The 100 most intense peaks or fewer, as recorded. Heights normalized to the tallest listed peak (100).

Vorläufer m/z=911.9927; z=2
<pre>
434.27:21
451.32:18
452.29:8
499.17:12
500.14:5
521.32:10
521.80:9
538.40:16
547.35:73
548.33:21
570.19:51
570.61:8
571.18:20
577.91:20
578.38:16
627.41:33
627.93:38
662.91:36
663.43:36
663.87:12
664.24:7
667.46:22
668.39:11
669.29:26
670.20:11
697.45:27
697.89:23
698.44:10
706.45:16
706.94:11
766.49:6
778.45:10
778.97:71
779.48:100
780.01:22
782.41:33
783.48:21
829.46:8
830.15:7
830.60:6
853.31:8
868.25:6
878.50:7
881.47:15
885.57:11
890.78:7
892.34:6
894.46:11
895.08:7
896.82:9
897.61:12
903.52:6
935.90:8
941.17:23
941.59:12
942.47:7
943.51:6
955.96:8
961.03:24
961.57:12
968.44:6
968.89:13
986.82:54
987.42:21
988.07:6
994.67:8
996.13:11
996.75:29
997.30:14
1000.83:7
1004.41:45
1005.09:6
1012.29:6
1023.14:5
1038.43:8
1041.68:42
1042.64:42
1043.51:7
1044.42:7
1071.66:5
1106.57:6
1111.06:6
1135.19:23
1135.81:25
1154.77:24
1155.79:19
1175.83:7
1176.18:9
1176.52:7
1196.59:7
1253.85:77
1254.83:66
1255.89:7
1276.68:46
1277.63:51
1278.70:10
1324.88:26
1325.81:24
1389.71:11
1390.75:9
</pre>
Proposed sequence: [TMTpro]-EIPGGALVLVASYDD - 0.99
Molecular formula: C76[13C]7H132N16[15N]2O27; Theoretical neutral mass: 1821.9685 Da; Intensity explained: 34%; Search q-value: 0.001; Observed mass: 1821.971 Da
Peak assignments: 1253.85 is b10 | 547.35 is b2 | 1254.83 is b10 isotope | 570.19 is y5 | 1276.68 is y13 | 1041.68 is b8 | 782.41 is y7 | 669.29 is y6 | 1324.88 is b11 | 1154.77 is b9 | 1325.81 is b11 isotope | 548.33 is b2 isotope | 434.27 is b1 | 783.48 is y7 isotope | 1155.79 is b9 isotope | 881.47 is y8 | 499.17 is y4 | 1389.71 is y14 | 670.20 is y6 isotope | 1390.75 is y14 isotope | 994.67 is y9 | 829.46 is b6 | 500.14 is y4 isotope

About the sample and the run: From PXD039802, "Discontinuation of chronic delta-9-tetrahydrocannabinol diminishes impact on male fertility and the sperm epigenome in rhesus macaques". Sample from Macaca mulatta. Sample conditions: run type: fraction series; material: seminal fluid; mixed conditions: pre-THC, moderate THC, heavy THC and post-discontinuation samples plus pooled reference. Cleaved with trypsin. Analysis was carried out on Orbitrap Fusion. Fragments were measured at unit resolution, so match them within 0.5 m/z.